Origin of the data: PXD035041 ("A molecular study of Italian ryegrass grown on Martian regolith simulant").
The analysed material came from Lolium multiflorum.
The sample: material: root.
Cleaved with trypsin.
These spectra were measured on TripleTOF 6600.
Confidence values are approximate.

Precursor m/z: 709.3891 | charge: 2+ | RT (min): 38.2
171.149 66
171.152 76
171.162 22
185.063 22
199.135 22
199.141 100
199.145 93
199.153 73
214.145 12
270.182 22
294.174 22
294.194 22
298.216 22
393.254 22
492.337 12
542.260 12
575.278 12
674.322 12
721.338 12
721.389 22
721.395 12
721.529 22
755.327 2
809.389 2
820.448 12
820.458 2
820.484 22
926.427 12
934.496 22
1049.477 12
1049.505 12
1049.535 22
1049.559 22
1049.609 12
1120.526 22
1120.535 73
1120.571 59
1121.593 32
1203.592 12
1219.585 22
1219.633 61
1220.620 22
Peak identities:
294.174 y(2)
393.254 y(3)
492.337 y(4)
721.389 y(6)
820.458 y(7)
934.496 y(8)
1049.535 y(9)
1120.571 y(10)
1219.633 y(11)
199.145 b(2)
298.216 b(3)
926.427 b(9)
171.149 a(2)
270.182 internal-VVA
1220.620 y(11) isotope
Plausible peptides:
  VVVADNVNDVVFK | 99%
Modifications: none; Calculated monoisotopic mass: 1416.7613 Da; Mass error: +1.7 ppm; Intensity explained: 41%; Cleavages seen: 9 of 12; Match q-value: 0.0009; Source protein: Protein disulfide-isomerase (QYE76_017973, A0AAD8PJ50); Location: 384-396